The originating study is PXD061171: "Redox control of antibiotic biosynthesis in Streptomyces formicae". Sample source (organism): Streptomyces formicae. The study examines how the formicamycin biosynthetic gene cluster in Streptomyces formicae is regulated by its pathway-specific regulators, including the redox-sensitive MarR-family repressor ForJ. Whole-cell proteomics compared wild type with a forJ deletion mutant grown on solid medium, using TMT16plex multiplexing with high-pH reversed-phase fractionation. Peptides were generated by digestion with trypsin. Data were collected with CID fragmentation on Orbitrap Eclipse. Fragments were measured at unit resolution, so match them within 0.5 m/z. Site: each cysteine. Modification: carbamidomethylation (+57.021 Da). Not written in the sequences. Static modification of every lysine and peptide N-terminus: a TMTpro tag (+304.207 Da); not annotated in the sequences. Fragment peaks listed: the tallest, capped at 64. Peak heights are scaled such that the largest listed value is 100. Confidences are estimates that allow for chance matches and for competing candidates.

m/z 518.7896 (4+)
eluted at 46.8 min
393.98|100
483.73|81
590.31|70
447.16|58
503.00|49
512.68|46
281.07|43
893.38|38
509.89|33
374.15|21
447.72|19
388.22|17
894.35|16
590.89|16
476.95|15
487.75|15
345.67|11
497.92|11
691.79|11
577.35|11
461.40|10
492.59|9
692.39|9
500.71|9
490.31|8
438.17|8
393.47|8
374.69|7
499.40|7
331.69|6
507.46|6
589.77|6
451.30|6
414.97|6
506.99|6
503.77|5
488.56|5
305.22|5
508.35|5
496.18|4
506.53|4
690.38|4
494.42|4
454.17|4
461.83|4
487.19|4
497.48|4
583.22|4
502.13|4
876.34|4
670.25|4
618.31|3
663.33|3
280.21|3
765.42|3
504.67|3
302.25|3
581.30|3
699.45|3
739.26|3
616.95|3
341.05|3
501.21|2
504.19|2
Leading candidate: QSGIGKPGQTDGYR 90%
Formula: C77[13C]14H148N22[15N]4O28
Calculated mass: 2071.1307 Da
Intensity explained: 27%
Bonds covered: 5 of 13
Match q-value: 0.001
Observed mass: 2071.129 Da
Order not shown by the fragments: Q1-G3, P7-G8, Q9-R14
Peaks accounted for:
393.98|100 unknown
483.73|81 unknown
590.31|70 b6^2+
447.16|58 y8^2+
503.00|49 unknown
512.68|46 unknown
281.07|43 unknown
893.38|38 y8
509.89|33 unknown
374.15|21 b5^2+
447.72|19 unknown
388.22|17 unknown
894.35|16 y8 isotope
590.89|16 unknown
476.95|15 unknown
487.75|15 unknown
345.67|11 b4^2+
497.92|11 unknown
691.79|11 y10^2+
577.35|11 b3
461.40|10 unknown
492.59|9 unknown
692.39|9 unknown
500.71|9 unknown
490.31|8 unknown
438.17|8 unknown
393.47|8 unknown
374.69|7 unknown
499.40|7 unknown
331.69|6 unknown
507.46|6 unknown
589.77|6 unknown
451.30|6 unknown
414.97|6 unknown
506.99|6 unknown
503.77|5 unknown
488.56|5 unknown
305.22|5 unknown
508.35|5 unknown
496.18|4 unknown
506.53|4 unknown
690.38|4 b4
494.42|4 unknown
454.17|4 unknown
461.83|4 unknown
487.19|4 unknown
497.48|4 unknown
583.22|4 unknown
502.13|4 unknown
876.34|4 unknown
670.25|4 unknown
618.31|3 unknown
663.33|3 y9^2+
280.21|3 unknown
765.42|3 unknown
504.67|3 unknown
302.25|3 unknown
581.30|3 unknown
699.45|3 unknown
739.26|3 y6
616.95|3 unknown
341.05|3 unknown
501.21|2 unknown
504.19|2 unknown